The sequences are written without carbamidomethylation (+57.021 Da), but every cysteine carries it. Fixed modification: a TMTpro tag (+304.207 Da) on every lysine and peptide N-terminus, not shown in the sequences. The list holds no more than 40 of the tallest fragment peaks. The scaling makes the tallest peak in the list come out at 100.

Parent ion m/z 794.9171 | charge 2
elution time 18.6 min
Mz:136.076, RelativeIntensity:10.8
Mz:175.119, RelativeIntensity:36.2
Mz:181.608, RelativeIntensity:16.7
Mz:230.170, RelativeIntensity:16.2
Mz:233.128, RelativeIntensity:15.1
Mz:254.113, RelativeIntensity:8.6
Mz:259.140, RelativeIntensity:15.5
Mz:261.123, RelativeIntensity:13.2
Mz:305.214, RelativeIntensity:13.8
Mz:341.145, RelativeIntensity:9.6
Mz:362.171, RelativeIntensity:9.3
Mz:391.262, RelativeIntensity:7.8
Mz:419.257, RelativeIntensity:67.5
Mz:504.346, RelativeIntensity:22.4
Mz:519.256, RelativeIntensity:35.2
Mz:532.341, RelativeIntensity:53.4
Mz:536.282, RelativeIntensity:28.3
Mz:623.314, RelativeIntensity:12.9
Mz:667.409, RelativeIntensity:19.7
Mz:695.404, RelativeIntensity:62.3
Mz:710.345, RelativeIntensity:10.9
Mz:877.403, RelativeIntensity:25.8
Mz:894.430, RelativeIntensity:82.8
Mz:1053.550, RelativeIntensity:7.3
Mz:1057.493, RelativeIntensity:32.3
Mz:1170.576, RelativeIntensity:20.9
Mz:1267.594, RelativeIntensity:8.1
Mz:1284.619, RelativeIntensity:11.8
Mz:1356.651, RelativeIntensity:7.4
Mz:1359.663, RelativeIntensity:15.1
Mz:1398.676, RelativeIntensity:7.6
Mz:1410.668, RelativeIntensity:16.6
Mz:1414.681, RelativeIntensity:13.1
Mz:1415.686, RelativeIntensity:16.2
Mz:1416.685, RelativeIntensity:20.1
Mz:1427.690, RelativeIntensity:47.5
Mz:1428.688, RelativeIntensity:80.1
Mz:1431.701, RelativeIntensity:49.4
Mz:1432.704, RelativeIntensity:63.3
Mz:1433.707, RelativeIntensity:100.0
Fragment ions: y1 +R at 175.12, y4 +PYT at 536.28, y5 +S at 623.31, y6 +S at 710.35, y8 +PS at 894.43, y9 +Y at 1057.49, y10 +L at 1170.58, b1 +N at 419.26, b2 +L at 532.34, b3 +Y at 695.40, b7 at 1053.55, y2-NH3 at 259.14, y4-NH3 at 519.26, y8-NH3 at 877.40, a1 at 391.26, a2 at 504.35, a3 at 667.41, internal YP-CO at 233.13, internal YP at 261.12, internal PYT at 362.17, immonium Y at 136.08, whole tag at 305.21
Leading candidate: NLYPSSSPYTR 99%
Theoretical neutral mass: 1587.8218 Da | Precursor mass error: -1.3 ppm | Bond coverage: 7 of 10 | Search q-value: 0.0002 | Protein: Protein SGT1 homolog (SUGT1, Q9Y2Z0) | Residues: 275-285 | Taxon: Homo sapiens | Measured neutral mass: 1587.820 Da

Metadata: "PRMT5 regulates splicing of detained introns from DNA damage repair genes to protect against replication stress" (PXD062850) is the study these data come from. Derived from Homo sapiens. Urea lysis, reduction and alkylation, chloroform-methanol precipitation, LysC/trypsin digestion, TMT labelling, basic pH reversed-phase fractionation (96 concatenated to 24, 12 analysed), LC-MS/MS on Orbitrap Eclipse. The sample: material: Merkel cell carcinoma cells. Cleavage enzyme: trypsin. The instrument in this experiment was Orbitrap Eclipse; ions were fragmented by HCD.